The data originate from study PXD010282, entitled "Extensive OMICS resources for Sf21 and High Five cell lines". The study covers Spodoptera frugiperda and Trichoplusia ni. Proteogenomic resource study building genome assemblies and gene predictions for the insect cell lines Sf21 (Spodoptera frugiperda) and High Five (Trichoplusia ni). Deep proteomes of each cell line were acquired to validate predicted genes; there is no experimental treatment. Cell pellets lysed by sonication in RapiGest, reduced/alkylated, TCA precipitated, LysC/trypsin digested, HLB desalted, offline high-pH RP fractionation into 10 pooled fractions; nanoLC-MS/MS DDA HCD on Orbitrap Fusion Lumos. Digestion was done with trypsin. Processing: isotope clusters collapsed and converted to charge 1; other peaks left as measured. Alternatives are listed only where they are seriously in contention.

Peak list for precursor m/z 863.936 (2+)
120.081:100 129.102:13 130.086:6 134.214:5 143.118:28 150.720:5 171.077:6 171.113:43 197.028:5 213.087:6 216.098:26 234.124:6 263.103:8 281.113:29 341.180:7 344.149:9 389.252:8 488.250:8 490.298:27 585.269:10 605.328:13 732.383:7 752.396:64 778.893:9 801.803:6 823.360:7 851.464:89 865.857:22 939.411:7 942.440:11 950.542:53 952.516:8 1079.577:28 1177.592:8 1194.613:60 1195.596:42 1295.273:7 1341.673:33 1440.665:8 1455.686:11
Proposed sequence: VATNFDEVVFDTNKK - 0.99
Modifications: none; Calculated mass: 1725.8574 Da; Share of listed intensity explained: 74%; Bond coverage: 10 of 14; Cleavage: one end was not made by the enzyme
Annotation: immonium F 120.08, y1-H2O+ 129.10, y1-NH3+ 130.09, a2+ 143.12, b2+ 171.11, int TN 216.10, int FD 263.10, int DEV 344.15, y3+ 389.25, y4+ 490.30, y5+ 605.33, y6+ 752.40, y13++ 778.89, y7+ 851.46, y8+ 950.54, y9+ 1079.58, y10-NH3+ 1177.59, y10+ 1194.61, y11+ 1341.67